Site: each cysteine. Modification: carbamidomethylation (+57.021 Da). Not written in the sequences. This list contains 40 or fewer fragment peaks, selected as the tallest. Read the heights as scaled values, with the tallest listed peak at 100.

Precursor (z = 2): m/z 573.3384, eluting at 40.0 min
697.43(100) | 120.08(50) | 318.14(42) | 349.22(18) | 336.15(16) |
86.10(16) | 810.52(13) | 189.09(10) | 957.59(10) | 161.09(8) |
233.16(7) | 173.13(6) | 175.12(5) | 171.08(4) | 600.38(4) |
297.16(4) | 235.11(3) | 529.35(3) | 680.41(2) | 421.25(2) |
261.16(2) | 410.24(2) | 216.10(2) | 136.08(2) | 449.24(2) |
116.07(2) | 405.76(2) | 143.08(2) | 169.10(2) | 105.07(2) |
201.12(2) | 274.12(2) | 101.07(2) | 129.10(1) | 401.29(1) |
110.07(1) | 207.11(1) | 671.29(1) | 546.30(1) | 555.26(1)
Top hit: TSFLPAQLLR
Probability correct: 99%
Competing matches: none
Modifications: none; Molecular formula: C53H88N14O14; Calculated mass: 1144.6604 Da; Explained intensity: 93%; Source protein: Amino acid transporter heavy chain SLC3A2 (SLC3A2, P08195); Taxon: Homo sapiens; Observed mass: 1144.662 Da
Fragment annotation: 175.12 y1 | 401.29 y3 | 529.35 y4 | 600.38 y5 | 697.43 y6 | 349.22 y6^2 | 810.52 y7 | 405.76 y7^2 | 957.59 y8 | 189.09 b2 | 336.15 b3 | 449.24 b4 | 680.41 y6-NH3 | 171.08 b2-H2O | 318.14 b3-H2O | 161.09 a2 | 421.25 a4 | 169.10 int(PA) | 207.11 int(SF-CO) | 233.16 int(FL-CO) | 235.11 int(SF) | 261.16 int(FL) | 297.16 int(PAQ) | 410.24 int(LPAQ) | 86.10 immonium L/I | 101.07 immonium Q | 120.08 immonium F

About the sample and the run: The specimen is from Homo sapiens. The sample: run type: fraction series; strain: Hep3B; material: cells; health: hepatocellular carcinoma; method: Q Exactive, data-dependent LC-MS/MS; fraction: fraction 17. Acquired with HCD fragmentation.